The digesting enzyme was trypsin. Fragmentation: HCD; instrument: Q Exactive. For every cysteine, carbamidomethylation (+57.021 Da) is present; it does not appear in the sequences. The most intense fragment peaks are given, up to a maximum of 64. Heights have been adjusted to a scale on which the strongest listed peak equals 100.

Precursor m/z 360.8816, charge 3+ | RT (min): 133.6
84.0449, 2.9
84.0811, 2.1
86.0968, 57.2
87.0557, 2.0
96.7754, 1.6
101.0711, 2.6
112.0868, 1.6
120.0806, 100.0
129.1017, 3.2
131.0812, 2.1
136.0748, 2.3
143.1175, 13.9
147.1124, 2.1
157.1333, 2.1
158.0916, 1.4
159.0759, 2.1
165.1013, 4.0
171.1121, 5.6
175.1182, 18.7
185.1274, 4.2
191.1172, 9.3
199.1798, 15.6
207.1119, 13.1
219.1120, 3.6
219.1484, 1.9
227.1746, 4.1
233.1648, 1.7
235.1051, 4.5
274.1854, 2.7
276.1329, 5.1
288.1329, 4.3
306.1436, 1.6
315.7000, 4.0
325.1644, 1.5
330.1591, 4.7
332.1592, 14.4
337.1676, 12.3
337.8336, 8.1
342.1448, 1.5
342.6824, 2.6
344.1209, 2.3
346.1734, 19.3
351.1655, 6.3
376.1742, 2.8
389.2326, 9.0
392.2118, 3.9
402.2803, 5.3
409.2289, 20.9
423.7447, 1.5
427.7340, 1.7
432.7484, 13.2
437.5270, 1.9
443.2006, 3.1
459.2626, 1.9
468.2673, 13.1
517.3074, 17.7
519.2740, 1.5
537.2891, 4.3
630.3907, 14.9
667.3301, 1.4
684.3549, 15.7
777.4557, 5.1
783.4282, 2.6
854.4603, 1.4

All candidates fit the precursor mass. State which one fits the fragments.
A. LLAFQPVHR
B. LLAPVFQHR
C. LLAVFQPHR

C

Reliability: probable
Marked peaks:
- y1, 175.1182
- y3, 409.2289
- y4, 537.2891
- y5, 684.3549
- y5^2, 342.6824
- y6, 783.4282
- y6^2, 392.2118
- y7, 854.4603
- y7^2, 427.7340
- b2, 227.1746
- y1-NH3, 158.0916
- y4-H2O, 519.2740
- y5-NH3, 667.3301
- a2, 199.1798
- internal-AV-CO, 143.1175
- internal-LA-CO, 157.1333
- internal-AV, 171.1121
- internal-LA, 185.1274
- internal-FQ, 276.1329
- imm. Q-NH3, 84.0449
- imm. L/I, 86.0968
- imm. Q, 101.0711
- imm. R-NH3, 112.0868
- imm. F, 120.0806
Apparently also in the isolation window: FASFIDKVR (3+, m/z 361.54): b2 219.1120, y2 274.1854, b3 306.1436, y3 402.2803, y4 517.3074, y5 630.3907, y6 777.4557